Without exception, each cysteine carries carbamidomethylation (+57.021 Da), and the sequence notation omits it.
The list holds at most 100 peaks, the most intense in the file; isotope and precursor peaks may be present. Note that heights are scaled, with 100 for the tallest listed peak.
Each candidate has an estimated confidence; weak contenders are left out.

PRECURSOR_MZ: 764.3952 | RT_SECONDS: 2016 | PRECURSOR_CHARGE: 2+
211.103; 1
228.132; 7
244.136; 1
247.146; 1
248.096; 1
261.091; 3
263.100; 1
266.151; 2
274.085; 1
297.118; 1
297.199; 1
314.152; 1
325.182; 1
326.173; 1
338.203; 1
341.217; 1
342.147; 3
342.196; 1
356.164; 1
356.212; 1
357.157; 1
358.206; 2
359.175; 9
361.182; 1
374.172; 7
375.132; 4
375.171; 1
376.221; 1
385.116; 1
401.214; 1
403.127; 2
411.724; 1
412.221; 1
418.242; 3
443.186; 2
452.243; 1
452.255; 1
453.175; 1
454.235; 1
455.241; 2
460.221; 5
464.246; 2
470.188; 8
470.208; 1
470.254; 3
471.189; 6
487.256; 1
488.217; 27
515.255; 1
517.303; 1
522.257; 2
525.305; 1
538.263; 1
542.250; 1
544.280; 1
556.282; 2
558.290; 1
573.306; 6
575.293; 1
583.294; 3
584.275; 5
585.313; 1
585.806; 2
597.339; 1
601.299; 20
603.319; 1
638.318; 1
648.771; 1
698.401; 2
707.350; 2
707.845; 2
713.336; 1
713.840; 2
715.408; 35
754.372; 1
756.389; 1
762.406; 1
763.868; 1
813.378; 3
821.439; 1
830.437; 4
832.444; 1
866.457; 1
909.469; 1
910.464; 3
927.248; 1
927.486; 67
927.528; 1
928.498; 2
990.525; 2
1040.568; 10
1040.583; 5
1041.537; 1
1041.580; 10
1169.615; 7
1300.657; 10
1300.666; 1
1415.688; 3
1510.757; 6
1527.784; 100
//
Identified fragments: 211.103: b2-NH3, 228.132: b2, 261.091: ME internal, 326.173: LPD internal, 342.147: b3-NH3, 356.164: MEL-H2O internal, 358.206: y6++, 359.175: b3, 374.172: MEL internal, 375.132: NME internal, 401.214: y3-NH3, 418.242: y3, 455.241: y8-H2O++, 460.221: a4, 464.246: y8++, 470.208: b4-H2O, 488.217: b4, 517.303: y4, 573.306: a5, 583.294: b5-H2O, 584.275: b5-NH3, 585.313: y10++, 601.299: b5, 715.408: y6, 813.378: b7, 830.437: y7, 909.469: y8-H2O, 910.464: y8-NH3, 927.486: y8, 1040.568: y9, 1169.615: y10, 1300.657: y11, 1527.784: parent
Candidates, best first:
1. LNMELPDPTVKDR | very high
Formula: C65H110N18O22S; Cleavages seen: 8 of 12; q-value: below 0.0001; Source protein: Transcription termination factor Rho (rho, A0A0H3CG88); Neutral mass: 1526.776 Da

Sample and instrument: Taxon: Caulobacter vibrioides NA1000. Protein digestion was performed with trypsin. Spectrometer: timsTOF Pro.